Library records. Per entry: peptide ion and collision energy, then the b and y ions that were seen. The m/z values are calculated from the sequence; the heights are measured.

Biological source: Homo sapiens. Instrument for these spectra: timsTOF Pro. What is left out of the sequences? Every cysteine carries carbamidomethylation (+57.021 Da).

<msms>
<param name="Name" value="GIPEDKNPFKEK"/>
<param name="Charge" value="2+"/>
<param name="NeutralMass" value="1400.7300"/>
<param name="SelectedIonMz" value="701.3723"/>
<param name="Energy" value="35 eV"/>
<peak_mz>551.319 648.372 754.373 762.414 890.509 1005.536 1134.579</peak_mz>
<ab>80.4 54.9 19.6 19.6 72.6 100.0 17.7</ab>
<assignment>"y4" "y5" "b7" "y6" "y7" "y8" "y9"</assignment>
</msms>

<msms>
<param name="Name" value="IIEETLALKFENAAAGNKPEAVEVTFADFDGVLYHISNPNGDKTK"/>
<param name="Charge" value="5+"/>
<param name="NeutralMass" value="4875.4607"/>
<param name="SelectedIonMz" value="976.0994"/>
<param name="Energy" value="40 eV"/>
<peak_mz>227.175 356.218 485.261 579.842 586.308 605.812 644.363 687.344 699.392 701.385 772.422 807.940 821.931 879.444 883.513 960.474 1010.492 1046.011 1070.568 1073.559 1106.086 1119.545 1155.621 1158.677 1170.069 1210.617 1219.603 1220.142 1333.658 1369.177 1373.681 1401.762 1482.225 1543.837</peak_mz>
<ab>72.9 58.0 45.7 80.3 12.3 69.1 49.4 67.9 11.1 33.3 66.6 55.5 38.3 67.9 23.4 60.5 27.1 66.6 43.2 29.6 86.4 53.1 100.0 24.7 79.0 13.6 62.9 64.2 46.9 32.1 43.2 22.2 49.4 25.9</ab>
<assignment>"b2" "b3" "b4" "b10++" "b5" "y11++" "b11++" "y12++" "b6" "b12++" "b14++" "b15++" "y15++" "y16++" "b8" "y9" "y18++" "y19++" "b20++" "y10" "b21++" "y20++" "b22++" "b10" "y21++" "y11" "y22++" "b23++" "y24++" "y25++" "y12" "b12" "y27++" "b14"</assignment>
</msms>

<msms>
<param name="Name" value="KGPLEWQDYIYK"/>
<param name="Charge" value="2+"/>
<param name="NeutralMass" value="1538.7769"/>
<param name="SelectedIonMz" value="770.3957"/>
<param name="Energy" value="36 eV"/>
<peak_mz>283.176 586.324 701.350 829.409 954.468 1015.488 1117.531 1144.531 1230.615 1257.615 1411.689</peak_mz>
<ab>70.2 88.0 64.2 100.0 26.9 56.7 41.8 32.8 41.8 46.3 38.8</ab>
<assignment>"b3" "y4" "y5" "y6" "b8" "y7" "b9" "y8" "b10" "y9" "y11"</assignment>
</msms>

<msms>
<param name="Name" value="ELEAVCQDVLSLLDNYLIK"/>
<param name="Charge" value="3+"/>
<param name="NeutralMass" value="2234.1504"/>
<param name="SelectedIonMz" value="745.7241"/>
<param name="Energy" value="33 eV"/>
<peak_mz>260.197 372.177 373.281 439.753 443.214 496.295 536.344 539.811 542.282 596.353 650.387 702.313 765.414 767.430 830.371 847.445 878.498 932.498 945.398 991.582 1044.467 1078.614 1157.551 1191.698 1244.583 1290.767 1357.667 1405.794</peak_mz>
<ab>37.0 14.2 17.7 23.1 38.0 31.6 30.4 16.8 54.4 19.3 22.2 15.5 100.0 26.0 20.3 32.6 69.9 12.3 19.9 23.4 25.6 56.3 17.4 29.4 12.0 19.3 2.8 3.5</ab>
<assignment>"y2" "b3" "y3" "y7++" "b4" "y8++" "y4" "y9++" "b5" "y10++" "y5" "b6" "y6" "y13++" "b7" "y14++" "y7" "y16++" "b8" "y8" "b9" "y9" "b10" "y10" "b11" "y11" "b12" "y12"</assignment>
</msms>

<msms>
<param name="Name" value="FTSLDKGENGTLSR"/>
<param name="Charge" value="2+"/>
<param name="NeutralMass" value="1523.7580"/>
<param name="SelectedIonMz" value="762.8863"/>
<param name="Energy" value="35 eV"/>
<peak_mz>375.235 449.239 564.266 647.347 692.361 776.390 833.411 878.425 961.506 1076.533 1276.649</peak_mz>
<ab>30.9 44.4 45.7 100.0 34.6 27.1 27.1 40.7 25.9 22.2 23.5</ab>
<assignment>"y3" "b4" "b5" "y6" "b6" "y7" "y8" "b8" "y9" "y10" "y12"</assignment>
</msms>

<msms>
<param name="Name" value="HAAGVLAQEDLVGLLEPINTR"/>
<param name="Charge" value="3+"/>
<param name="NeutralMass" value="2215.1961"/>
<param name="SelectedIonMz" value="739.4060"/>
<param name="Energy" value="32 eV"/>
<peak_mz>390.210 436.230 496.743 549.314 553.285 600.346 602.820 620.352 631.330 687.872 729.389 748.410 842.473 955.557 992.480 1012.579 1105.564 1111.647 1204.632 1374.738</peak_mz>
<ab>100.0 68.3 74.4 46.3 23.2 85.4 51.2 42.7 47.6 46.3 70.8 21.9 59.8 53.7 48.8 65.9 14.6 69.5 37.8 11.0</ab>
<assignment>"y3" "b5" "b10++" "b6" "b11++" "y5" "b12++" "b7" "b13++" "b14++" "y6" "b8" "y7" "y8" "b10" "y9" "b11" "y10" "b12" "b14"</assignment>
</msms>

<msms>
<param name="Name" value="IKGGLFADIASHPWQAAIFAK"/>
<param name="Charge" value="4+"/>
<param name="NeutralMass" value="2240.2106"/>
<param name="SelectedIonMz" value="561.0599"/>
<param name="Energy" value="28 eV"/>
<peak_mz>242.186 299.208 356.229 469.313 516.287 549.340 616.382 628.333 663.851 748.435 802.446 934.515 1031.567 1255.658</peak_mz>
<ab>54.3 31.4 48.6 80.0 100.0 25.7 32.9 84.3 74.3 65.7 55.7 12.9 50.0 55.7</ab>
<assignment>"b2" "b3" "b4" "b5" "y9++" "y5" "b6" "y11++" "y12++" "y7" "b8" "y8" "y9" "y11"</assignment>
</msms>

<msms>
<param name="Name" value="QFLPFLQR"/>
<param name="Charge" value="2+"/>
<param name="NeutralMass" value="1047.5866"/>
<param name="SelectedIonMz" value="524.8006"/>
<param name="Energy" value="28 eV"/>
<peak_mz>276.134 389.218 416.262 563.330 660.383 773.467</peak_mz>
<ab>45.7 20.0 36.2 32.4 100.0 9.5</ab>
<assignment>"b2" "b3" "y3" "y4" "y5" "y6"</assignment>
</msms>

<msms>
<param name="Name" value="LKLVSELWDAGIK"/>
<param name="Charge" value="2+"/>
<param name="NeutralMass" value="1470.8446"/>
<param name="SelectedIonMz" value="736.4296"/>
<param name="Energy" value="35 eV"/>
<peak_mz>242.186 355.270 503.282 670.413 931.488 1018.520 1230.673 1325.746</peak_mz>
<ab>29.0 88.4 55.1 50.7 100.0 56.5 34.8 13.0</ab>
<assignment>"b2" "b3" "y5" "b6" "y8" "y9" "y11" "b12"</assignment>
</msms>